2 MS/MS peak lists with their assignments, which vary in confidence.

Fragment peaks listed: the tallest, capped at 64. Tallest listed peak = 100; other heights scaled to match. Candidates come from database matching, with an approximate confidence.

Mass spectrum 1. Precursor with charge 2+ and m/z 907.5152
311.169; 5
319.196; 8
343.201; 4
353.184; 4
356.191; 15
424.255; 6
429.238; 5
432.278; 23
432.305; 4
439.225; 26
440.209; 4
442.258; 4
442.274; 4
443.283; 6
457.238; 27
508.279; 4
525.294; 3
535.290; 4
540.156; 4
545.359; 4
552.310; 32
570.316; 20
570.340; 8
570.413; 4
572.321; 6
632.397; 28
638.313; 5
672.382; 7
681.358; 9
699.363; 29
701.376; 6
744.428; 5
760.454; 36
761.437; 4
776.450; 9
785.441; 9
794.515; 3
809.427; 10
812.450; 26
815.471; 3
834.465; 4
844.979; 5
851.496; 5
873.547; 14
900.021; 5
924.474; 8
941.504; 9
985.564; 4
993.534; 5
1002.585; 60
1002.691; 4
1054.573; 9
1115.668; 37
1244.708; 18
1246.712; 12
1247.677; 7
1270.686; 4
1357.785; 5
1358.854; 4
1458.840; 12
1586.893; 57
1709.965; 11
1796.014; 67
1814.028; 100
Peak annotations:
m/z 319.196: y3
m/z 432.278: y4
m/z 545.359: y5
m/z 632.397: y6
m/z 760.454: y7
m/z 873.547: y8
m/z 1002.585: y9
m/z 1115.668: y10
m/z 1244.708: y11
m/z 1357.785: y12
m/z 1458.840: y13
m/z 1586.893: y14
m/z 356.191: b3
m/z 457.238: b4
m/z 570.316: b5
m/z 699.363: b6
m/z 812.450: b7
m/z 941.504: b8
m/z 1054.573: b9
m/z 985.564: y9-17
m/z 785.441: y14-17^2+
m/z 439.225: b4-18
m/z 440.209: b4-17
m/z 552.310: b5-18
m/z 681.358: b6-18
m/z 924.474: b8-17
m/z 1814.028: precursor
Call: NLQTLEIELQSLLATK (almost certain, 99%)
Modified residues: none
Backbone bonds with an ion: 12 of 15
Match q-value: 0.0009

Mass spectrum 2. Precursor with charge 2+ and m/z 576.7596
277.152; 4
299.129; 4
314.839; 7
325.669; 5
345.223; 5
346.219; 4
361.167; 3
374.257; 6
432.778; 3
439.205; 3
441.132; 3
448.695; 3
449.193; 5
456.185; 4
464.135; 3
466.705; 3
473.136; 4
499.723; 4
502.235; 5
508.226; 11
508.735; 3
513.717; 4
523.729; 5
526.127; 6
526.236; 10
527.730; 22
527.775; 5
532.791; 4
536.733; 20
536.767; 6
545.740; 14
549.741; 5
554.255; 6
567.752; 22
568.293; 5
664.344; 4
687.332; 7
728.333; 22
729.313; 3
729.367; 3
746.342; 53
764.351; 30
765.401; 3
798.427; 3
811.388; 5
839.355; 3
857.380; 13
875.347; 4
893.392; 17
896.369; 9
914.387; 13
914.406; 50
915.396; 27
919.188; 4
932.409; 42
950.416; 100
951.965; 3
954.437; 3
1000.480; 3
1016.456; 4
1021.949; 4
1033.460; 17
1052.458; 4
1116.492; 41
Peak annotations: none made
Call: none found

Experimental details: The biological material was derived from Homo sapiens. enzyme=trypsin. Spectra were acquired by CID fragmentation; the instrument was timsTOF Pro.